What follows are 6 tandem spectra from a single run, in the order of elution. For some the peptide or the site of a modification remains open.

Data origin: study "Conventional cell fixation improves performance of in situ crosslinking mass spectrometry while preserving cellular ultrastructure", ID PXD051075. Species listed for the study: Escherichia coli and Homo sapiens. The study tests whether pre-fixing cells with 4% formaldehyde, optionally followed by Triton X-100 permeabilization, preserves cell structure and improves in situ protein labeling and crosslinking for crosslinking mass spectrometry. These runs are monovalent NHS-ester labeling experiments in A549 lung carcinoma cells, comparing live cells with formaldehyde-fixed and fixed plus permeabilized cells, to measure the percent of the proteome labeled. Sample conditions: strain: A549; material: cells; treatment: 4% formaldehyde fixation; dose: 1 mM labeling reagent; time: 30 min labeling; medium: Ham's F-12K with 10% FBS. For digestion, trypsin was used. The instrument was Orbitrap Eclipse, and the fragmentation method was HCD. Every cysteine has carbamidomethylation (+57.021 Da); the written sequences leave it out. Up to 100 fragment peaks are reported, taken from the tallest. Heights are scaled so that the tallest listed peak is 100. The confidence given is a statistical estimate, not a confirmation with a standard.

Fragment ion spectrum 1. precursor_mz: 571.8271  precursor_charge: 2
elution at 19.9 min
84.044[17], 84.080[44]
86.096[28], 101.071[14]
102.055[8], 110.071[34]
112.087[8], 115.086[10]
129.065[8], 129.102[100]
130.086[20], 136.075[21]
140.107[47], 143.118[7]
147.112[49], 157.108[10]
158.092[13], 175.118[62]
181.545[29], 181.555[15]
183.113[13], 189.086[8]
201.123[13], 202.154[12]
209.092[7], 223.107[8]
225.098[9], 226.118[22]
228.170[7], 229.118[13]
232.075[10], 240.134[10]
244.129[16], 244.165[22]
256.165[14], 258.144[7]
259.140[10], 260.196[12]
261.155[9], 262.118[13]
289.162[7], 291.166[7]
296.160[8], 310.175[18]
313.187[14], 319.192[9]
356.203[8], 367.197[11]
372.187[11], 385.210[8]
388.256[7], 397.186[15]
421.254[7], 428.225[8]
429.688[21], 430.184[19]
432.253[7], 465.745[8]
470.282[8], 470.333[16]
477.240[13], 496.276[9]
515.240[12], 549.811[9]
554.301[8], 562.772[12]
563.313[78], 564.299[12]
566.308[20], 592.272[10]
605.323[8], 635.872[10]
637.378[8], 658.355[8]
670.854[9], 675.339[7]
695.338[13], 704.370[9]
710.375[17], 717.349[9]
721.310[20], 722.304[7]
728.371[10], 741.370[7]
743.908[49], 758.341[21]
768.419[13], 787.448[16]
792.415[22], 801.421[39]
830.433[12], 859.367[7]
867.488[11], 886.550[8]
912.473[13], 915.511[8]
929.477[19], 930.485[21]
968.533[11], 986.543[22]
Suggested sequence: RAQPK[Propionyl]MVTR (fair)
Observed mass: 1141.640 Da
Explained peaks: imm(Q-NH3) at 84.044; imm(Q) at 101.071; imm(R-NH3) at 112.087; y1-H2O at 157.108; y1-NH3 at 158.092; y1 at 175.118; y2-NH3 at 259.140; b5²⁺ at 319.192; b3 at 356.203; precursor-NH3²⁺ at 563.313; b5 at 637.378; b6 at 768.419; y6 at 787.448; b7 at 867.488; y7 at 915.511; b8 at 968.533; y8 at 986.543

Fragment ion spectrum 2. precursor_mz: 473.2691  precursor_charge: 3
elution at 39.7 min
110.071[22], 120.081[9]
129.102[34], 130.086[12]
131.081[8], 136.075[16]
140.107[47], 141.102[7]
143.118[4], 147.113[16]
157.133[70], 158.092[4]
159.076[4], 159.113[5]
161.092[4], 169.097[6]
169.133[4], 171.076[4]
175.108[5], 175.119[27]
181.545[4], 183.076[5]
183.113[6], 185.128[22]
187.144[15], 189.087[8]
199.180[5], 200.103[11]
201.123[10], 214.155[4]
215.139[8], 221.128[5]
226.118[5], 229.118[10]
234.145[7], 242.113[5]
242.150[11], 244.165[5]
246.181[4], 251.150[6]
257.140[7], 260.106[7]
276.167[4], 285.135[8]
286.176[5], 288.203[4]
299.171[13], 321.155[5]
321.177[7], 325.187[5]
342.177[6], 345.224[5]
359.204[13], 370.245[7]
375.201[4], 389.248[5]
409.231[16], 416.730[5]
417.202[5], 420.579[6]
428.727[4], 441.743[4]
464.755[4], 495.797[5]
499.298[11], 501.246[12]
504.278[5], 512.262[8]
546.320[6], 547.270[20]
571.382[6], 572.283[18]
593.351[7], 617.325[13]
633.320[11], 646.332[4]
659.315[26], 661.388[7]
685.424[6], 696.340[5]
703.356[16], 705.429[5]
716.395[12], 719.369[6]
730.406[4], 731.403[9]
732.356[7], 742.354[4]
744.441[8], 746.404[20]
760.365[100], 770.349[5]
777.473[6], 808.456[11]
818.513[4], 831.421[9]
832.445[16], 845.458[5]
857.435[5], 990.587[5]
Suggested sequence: SAPATGGVK[Propionyl]K[Propionyl]PHR (tentative)
Observed mass: 1416.785 Da
Explained peaks: imm(H) at 110.071; a2 at 131.081; y1-NH3 at 158.092; b2 at 159.076; y1 at 175.119; y3 at 409.231; y11³⁺ at 420.579; y8²⁺ at 495.797; y9²⁺ at 546.320; y4 at 593.351; y5 at 777.473; y8 at 990.587

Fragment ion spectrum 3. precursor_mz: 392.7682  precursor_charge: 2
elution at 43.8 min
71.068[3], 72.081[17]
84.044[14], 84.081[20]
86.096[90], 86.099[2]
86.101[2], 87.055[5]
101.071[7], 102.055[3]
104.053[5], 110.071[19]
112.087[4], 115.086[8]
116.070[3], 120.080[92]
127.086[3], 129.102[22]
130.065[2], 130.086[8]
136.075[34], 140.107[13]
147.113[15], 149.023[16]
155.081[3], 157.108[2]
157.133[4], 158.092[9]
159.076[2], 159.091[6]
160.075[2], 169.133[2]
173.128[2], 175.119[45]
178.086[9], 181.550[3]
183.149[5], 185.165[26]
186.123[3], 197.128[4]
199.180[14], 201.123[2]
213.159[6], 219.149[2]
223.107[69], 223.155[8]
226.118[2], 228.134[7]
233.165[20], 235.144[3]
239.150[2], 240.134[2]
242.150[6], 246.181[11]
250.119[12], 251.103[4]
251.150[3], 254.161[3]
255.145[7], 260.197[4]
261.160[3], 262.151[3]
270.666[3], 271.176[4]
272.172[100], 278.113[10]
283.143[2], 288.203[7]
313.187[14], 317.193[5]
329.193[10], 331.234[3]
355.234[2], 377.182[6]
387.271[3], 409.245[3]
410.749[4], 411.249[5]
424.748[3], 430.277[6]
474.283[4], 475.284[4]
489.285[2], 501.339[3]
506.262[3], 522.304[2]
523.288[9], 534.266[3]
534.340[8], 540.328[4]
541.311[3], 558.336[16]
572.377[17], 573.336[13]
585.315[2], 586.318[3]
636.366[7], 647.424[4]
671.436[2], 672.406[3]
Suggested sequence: LVAGK[Propionyl]LK (fair)
Observed mass: 783.522 Da
Explained peaks: imm(V) at 72.081; imm(K-NH3) at 84.081; imm(L/I) at 86.096; y1-H2O at 129.102; y1-NH3 at 130.086; y1 at 147.113; a2 at 185.165; b2 at 213.159; y2 at 260.197; y4 at 501.339; y5 at 572.377

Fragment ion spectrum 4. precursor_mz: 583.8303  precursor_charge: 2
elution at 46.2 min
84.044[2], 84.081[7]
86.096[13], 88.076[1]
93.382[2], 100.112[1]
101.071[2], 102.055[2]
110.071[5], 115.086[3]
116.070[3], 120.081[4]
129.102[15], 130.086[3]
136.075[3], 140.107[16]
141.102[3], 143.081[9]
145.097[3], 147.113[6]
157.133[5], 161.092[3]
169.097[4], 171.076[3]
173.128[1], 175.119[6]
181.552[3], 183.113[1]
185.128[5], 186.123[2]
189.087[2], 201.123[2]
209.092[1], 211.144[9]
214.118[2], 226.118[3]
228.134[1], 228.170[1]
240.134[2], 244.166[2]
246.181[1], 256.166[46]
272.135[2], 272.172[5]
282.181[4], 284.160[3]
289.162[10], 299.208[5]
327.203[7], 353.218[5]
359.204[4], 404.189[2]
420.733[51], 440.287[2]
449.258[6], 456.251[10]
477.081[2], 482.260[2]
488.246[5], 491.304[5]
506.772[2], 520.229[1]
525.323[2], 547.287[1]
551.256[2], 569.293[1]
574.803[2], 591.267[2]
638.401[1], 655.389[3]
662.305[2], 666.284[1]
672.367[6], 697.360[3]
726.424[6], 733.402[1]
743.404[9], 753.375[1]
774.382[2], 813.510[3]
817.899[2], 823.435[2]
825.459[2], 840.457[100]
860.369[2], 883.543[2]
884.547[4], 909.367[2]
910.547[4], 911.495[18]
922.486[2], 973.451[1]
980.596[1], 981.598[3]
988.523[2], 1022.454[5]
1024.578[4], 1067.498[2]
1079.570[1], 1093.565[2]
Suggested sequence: AALAPAK[Propionyl]ESPR (good)
Error: +0.4 ppm; Matched intensity: 61%; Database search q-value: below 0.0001; Protein match: Treacle protein (TCOF1, Q13428); Location: 898-908; Observed mass: 1165.646 Da; Order not shown by the fragments: none
Explained peaks: imm(E-H2O) at 84.044; imm(L/I) at 86.096; imm(E) at 102.055; a2 at 115.086; internal AP-CO at 141.102; b2 at 143.081; internal AL-CO at 157.133; internal AP at 169.097; y1 at 175.119; internal AL at 185.128; a3 at 228.170; internal APA at 240.134; b3 at 256.166; y2 at 272.172; internal LAP at 282.181; a4 at 299.208; b4 at 327.203; internal PAK[Propionyl] at 353.218; y3 at 359.204; y7²⁺ at 420.733; y8²⁺ at 456.251; internal PAK[Propionyl]E at 482.260; y4 at 488.246; internal PAK[Propionyl]ES at 569.293; y5 at 672.367; y6 at 743.404; y7-NH3 at 823.435; y7 at 840.457; y8 at 911.495; y9 at 1024.578

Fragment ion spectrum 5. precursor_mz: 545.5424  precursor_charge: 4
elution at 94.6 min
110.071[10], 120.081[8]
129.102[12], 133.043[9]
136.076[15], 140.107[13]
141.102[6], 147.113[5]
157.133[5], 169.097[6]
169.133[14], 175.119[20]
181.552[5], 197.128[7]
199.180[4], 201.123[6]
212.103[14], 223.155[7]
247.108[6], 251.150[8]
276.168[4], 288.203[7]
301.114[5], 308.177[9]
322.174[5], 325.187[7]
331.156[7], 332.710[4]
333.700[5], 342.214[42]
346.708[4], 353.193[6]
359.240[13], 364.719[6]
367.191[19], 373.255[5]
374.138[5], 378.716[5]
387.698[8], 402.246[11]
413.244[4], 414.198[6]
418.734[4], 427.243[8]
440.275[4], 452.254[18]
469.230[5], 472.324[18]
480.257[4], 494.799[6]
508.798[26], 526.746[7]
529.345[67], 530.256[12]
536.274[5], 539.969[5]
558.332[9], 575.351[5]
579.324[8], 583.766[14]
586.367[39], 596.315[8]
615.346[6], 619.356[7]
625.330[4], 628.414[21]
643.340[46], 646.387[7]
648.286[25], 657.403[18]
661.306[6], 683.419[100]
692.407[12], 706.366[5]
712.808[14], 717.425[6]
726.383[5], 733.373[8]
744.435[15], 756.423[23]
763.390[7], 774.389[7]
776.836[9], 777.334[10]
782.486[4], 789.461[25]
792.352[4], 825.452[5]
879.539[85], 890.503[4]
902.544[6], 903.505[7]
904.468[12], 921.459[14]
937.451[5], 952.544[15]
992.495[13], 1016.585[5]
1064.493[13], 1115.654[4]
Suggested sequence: KAHEILPNLVCCSAK[Propionyl]NLR (good)
Error: +0.2 ppm; Matched intensity: 23%; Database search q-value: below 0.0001; Protein match: T-complex protein 1 subunit theta (CCT8, P50990); Location: 138-155; Observed mass: 2178.140 Da; Order not shown by the fragments: K1-I5
Explained peaks: imm(H) at 110.071; imm(C(cam)) at 133.043; y1 at 175.119; y2 at 288.203; internal LPN at 325.187; b6²⁺ at 346.708; y3 at 402.246; b8²⁺ at 452.254; b9²⁺ at 508.798; b10²⁺ at 558.332; b5 at 579.324; y4 at 586.367; y5 at 657.403; b6 at 692.407; y6 at 744.435; b7 at 789.461; b8 at 903.505; y7 at 904.468; b9 at 1016.585; y8 at 1064.493; b10 at 1115.654

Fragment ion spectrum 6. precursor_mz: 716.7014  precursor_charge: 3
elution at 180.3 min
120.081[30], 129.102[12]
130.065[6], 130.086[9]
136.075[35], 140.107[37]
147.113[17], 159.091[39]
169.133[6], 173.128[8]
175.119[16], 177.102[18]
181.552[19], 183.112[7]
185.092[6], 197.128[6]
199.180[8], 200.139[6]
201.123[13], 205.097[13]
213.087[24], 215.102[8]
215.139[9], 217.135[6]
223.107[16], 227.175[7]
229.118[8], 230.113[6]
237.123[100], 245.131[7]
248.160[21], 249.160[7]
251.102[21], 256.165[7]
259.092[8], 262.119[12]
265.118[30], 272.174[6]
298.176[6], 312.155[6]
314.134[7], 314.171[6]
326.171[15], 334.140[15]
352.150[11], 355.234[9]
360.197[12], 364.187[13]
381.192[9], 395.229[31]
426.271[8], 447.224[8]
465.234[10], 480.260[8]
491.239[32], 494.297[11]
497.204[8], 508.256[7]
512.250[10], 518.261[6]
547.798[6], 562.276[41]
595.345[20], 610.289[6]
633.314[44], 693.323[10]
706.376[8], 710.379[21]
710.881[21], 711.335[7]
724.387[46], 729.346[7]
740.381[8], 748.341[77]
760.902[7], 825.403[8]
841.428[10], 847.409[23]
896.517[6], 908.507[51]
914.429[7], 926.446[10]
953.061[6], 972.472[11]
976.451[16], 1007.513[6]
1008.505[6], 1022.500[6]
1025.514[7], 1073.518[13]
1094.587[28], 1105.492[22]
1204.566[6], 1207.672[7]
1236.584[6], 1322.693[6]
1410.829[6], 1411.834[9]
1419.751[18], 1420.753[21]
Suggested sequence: TYSYLTPDLWK[Propionyl]ETVFTK (good)
Error: -0.1 ppm; Matched intensity: 47%; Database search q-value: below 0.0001; Protein match: Small ribosomal subunit protein uS5 (RPS2, P15880); Location: 247-263; Observed mass: 2147.082 Da; Order not shown by the fragments: T1-Y2, Y4-L5
Explained peaks: imm(F) at 120.081; y1-H2O at 129.102; y1-NH3 at 130.086; imm(Y) at 136.075; y1 at 147.113; imm(W) at 159.091; a2 at 237.123; y2 at 248.160; b2 at 265.118; y5²⁺ at 298.176; internal TPD at 314.134; internal PDL at 326.171; b3-H2O at 334.140; b3 at 352.150; internal SYL at 364.187; y3 at 395.229; internal SYLT at 465.234; y4 at 494.297; b4-H2O at 497.204; internal PDLW at 512.250; y8²⁺ at 547.798; y5 at 595.345; b5-H2O at 610.289; y6-H2O at 706.376; y11²⁺ at 710.379; y11²⁺ 13C at 710.881; b6-H2O at 711.335; y6 at 724.387; b6 at 729.346; y12²⁺ at 760.902; y7 at 908.507; y8 at 1094.587; y9 at 1207.672; y10 at 1322.693; y11 at 1419.751; y11 13C at 1420.753